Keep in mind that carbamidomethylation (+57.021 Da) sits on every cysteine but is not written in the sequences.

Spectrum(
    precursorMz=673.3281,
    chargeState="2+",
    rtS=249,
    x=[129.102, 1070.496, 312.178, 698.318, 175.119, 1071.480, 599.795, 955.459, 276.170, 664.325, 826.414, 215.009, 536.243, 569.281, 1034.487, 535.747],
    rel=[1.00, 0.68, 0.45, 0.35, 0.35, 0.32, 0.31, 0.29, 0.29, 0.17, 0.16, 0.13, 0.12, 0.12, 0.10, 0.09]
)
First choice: FKDEKEQEHR
Confidence: firm, 99%
Chemical formula: C57H88N18O20
Theoretical neutral mass: 1344.6422 Da
Backbone bonds with an ion: 8 of 9
From protein: GH18 domain-containing protein (100115837, A0A7M7G1W5)
Precursor neutral mass: 1344.642 Da
Residues the ladder does not order: Q7-E8
Ion assignments: 175.12 (y(1)) | 276.17 (b(2)) | 312.18 (y(2)) | 535.75 (y(8)²⁺) | 569.28 (y(4)) | 599.80 (y(9)²⁺) | 664.33 (precursor-H2O²⁺) | 698.32 (y(5)) | 826.41 (y(6)) | 955.46 (y(7)) | 1034.49 (b(8)) | 1070.50 (y(8))

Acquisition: In terms of species, the sample is from Nasonia vitripennis. Proteolysis: trypsin. Note that the instrument was Q Exactive HF.